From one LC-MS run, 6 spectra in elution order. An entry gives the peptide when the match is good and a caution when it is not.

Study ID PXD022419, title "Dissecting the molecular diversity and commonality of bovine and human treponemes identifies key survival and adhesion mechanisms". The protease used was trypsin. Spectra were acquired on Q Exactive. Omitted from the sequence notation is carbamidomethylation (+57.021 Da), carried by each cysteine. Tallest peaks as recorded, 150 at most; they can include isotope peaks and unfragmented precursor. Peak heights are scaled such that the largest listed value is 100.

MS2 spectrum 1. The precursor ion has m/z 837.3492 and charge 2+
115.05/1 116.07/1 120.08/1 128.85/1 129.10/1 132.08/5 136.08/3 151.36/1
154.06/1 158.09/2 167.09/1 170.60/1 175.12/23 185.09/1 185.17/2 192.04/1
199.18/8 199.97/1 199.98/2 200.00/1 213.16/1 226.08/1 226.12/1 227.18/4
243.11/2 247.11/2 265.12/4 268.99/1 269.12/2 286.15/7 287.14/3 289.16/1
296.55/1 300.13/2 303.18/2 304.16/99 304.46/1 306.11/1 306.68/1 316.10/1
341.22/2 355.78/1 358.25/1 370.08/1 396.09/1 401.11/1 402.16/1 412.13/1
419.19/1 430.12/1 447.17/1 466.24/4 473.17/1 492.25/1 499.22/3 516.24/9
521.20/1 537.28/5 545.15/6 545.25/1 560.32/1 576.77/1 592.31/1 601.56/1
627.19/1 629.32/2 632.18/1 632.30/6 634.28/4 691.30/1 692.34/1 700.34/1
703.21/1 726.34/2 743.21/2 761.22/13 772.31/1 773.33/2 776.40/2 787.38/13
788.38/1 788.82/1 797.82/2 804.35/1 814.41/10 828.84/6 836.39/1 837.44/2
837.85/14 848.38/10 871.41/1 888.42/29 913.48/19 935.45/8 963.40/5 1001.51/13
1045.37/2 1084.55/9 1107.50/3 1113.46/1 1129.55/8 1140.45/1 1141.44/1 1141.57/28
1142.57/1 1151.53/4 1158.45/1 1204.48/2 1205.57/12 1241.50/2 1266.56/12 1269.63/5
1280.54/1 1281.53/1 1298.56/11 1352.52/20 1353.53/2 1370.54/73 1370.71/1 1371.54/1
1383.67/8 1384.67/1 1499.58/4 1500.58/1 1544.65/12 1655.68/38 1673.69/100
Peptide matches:
* EYDDTDVANLPDER plus a sodium ion in place of a proton (+21.982 Da), site not determined 90%
Assigned peaks:
y1 175.12
y2 304.16
y3 419.19
y4 516.24
y5 629.32
y7 814.41
y8 913.48
y10 1129.55
y11 1266.56
y12 2+ 691.30
y13 1544.65
b4 545.15
b6 761.22
b9 1045.37
b10 1158.45
b12 1370.54
b13 1499.58
y1-NH3 158.09
y2-H2O 286.15
y2-NH3 287.14
y3-NH3 402.16
y4-NH3 499.22
y6-NH3 726.34
b6-H2O 743.21
b10-H2O 1140.45
b12-H2O 1352.52
a2 265.12
prec-NH3 2+ 828.84
prec 1673.69
Imm-Y 136.08
b12-H2O M+1 1353.53
b12 M+1 1371.54
b13 M+1 1500.58

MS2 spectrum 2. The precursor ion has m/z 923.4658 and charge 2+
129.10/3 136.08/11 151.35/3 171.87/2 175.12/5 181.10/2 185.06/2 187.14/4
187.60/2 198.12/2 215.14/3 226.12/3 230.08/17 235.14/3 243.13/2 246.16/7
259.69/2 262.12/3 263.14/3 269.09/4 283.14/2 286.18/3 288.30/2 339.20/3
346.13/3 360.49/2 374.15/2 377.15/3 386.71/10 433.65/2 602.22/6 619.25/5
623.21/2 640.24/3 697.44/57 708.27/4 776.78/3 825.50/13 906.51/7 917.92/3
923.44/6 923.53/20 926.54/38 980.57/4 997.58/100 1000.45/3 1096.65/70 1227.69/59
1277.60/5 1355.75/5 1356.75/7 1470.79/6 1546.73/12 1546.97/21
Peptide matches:
* NN[Deamidated]FNQMVATQPQLIAR 70%
* N[Deamidated]NFNQMVATQPQLIAR 25%
Positional isomers that this scan does not fully resolve.
Protein: Cyclic nucleotide-binding domain protein (FUT82_03975, A0A0B7GWG4) | Position in protein: 275-290
Assigned peaks under the best match:
y1 175.12
y2 246.16
y6 697.44
y7 825.50
y8 926.54
y9 997.58
y10 1096.65
y11 1227.69
y12 1355.75
b2 230.08
b3 377.15
b5 619.25
b5-NH3 602.22
internal QP-CO 198.12
internal QP 226.12
internal FN 262.12
internal PQL 339.20
internal NQM 374.15

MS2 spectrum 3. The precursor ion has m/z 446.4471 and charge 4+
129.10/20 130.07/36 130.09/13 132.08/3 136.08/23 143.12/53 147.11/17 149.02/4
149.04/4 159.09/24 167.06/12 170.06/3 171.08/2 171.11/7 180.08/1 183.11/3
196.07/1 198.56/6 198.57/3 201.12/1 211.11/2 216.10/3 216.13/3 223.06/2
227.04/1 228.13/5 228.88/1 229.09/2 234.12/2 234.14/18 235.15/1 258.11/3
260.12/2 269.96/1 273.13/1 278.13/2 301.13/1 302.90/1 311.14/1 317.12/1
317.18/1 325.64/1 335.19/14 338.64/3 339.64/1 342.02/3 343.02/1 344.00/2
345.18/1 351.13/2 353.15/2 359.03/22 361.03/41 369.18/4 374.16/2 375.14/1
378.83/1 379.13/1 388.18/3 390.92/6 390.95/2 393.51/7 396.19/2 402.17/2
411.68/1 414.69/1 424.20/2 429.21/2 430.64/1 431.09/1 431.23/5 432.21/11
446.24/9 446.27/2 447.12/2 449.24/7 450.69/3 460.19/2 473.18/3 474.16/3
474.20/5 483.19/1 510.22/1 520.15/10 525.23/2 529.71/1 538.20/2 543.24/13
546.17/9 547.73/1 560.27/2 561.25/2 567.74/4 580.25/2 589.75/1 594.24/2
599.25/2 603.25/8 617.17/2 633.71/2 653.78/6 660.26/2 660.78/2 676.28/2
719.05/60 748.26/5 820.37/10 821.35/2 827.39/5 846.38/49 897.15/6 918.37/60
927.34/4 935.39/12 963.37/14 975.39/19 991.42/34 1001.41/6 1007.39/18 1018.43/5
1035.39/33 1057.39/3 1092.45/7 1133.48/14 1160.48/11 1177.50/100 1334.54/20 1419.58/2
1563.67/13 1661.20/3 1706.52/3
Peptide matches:
* GILNFYGDTWENTSK + a calcium ion in place of two protons (+37.947 Da) (site open) 90%
Assigned peaks:
y1 147.11
y2 234.14
y3 335.19
y4 449.24
y9 2+ 538.20
b2 171.11
b8 918.37
b11 1334.54
y1-H2O 129.10
y1-NH3 130.09
y2-H2O 216.13
y3-H2O 317.18
y3-H2O 2+ 159.09
y4-H2O 431.23
y4-NH3 432.21
y5-H2O 560.27
y5-NH3 561.25
y7-H2O 2+ 424.20
y9-H2O 1057.39
b9-H2O 1001.41
a2 143.12
Imm-Y 136.08
y2 M+1 235.15

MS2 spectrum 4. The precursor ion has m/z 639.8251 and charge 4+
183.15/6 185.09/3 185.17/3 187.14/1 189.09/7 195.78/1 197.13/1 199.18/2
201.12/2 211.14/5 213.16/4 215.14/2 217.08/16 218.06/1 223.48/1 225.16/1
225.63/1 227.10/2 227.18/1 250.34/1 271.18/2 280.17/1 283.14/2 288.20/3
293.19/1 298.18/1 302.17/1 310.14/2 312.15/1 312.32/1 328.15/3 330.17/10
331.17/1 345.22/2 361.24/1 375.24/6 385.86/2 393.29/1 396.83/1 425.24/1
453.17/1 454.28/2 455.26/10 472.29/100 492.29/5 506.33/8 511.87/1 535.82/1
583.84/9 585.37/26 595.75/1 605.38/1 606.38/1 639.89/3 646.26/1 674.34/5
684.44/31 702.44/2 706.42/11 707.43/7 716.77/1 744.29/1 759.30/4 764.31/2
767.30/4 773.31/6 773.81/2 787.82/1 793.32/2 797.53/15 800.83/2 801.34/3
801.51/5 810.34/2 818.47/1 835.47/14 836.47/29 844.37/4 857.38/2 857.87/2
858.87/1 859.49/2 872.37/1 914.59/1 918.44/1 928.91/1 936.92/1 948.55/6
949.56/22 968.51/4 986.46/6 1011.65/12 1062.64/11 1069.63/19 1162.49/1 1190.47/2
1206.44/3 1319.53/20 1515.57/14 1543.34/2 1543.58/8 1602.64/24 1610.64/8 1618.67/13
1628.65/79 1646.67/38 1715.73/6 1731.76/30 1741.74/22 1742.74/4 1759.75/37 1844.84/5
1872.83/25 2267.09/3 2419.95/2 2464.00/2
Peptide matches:
* IPESNNPDWVEPETILVIPSIR, carrying a potassium ion in place of a proton (+37.956 Da) at an undetermined site 90%
Protein: Membrane protein TmpB (FUT82_12895, A0AAE6IVN6) | Position in protein: 333-354
Assigned peaks:
y2 288.20
y3 375.24
y4 472.29
y5 585.37
y5 2+ 293.19
y6 684.44
y7 797.53
y9 1011.65
y9 2+ 506.33
b2 211.14
b10 1190.47
b11 1319.53
b14 1646.67
b15 1759.75
b16 1872.83
y2-NH3 271.18
y4-H2O 454.28
y4-NH3 455.26
b14-H2O 1628.65
b15-H2O 1741.74
a2 183.15
a10 1162.49
a14 1618.67
a15 1731.76
a16 1844.84
internal PS 185.09
internal LV-CO 185.17
internal TI-CO 187.14
internal ES-CO 189.09
internal TI-H2O 197.13
internal IL-CO 199.18
internal SI 201.12
internal LV 213.16
internal TI 215.14
internal ES 217.08
internal PE 227.10
internal IL 227.18
internal IPS-H2O 280.17
internal IPS 298.18
internal PET-H2O 310.14
internal PET 328.15
b15-H2O M+1 1742.74

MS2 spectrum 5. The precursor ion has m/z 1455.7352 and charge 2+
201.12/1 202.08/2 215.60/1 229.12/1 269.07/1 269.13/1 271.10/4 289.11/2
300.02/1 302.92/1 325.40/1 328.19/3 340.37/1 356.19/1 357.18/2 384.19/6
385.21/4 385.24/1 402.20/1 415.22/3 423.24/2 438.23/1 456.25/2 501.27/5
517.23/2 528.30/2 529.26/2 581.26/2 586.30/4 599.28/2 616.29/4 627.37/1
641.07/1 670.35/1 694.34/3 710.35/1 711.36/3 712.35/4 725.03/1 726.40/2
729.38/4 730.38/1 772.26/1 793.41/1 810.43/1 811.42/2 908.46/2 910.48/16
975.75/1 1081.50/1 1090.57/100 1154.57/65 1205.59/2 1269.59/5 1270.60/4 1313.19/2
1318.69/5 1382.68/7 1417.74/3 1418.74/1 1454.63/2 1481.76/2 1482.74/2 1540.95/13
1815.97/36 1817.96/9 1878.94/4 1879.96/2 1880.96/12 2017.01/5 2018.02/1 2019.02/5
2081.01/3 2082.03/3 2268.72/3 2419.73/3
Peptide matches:
* SNSLDDLVSDPSTLVLDPMPNLYFTR via the M+1 peak 75%
Assigned peaks:
y3 423.24
y4 586.30
y7 910.48
b2 202.08
b3 289.11
b4 402.20
b5 517.23
b3-H2O 271.10
b4-H2O 384.19

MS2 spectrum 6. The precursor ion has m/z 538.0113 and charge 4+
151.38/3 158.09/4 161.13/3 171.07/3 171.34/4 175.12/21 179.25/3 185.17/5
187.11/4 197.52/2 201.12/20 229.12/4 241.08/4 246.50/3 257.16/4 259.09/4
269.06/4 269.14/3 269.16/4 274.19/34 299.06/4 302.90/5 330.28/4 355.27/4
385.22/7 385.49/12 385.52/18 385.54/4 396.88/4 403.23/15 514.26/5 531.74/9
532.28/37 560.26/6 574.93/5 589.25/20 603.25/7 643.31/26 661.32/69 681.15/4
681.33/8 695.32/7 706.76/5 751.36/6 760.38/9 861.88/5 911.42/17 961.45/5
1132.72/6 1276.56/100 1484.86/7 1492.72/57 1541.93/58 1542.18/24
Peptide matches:
* VDLVDDPELIELVEEEVR + a calcium ion in place of two protons (+37.947 Da) (site open) 90%
Protein: Elongation factor Tu (tufA, A0A0B7GXP9) | Position in protein: 138-155
Assigned peaks:
y1 175.12
y2 274.19
y3 403.23
y4 532.28
y5 661.32
y6 760.38
y12 1492.72
y14 2+ 861.88
y15 2+ 911.42
b11 1276.56
y1-NH3 158.09
y2-NH3 257.16
y3-H2O 385.22
y4-H2O 514.26
y5-H2O 643.31
a2 187.11
internal DL-CO 201.12
internal DL 229.12
internal EE-H2O 241.08
internal EE 259.09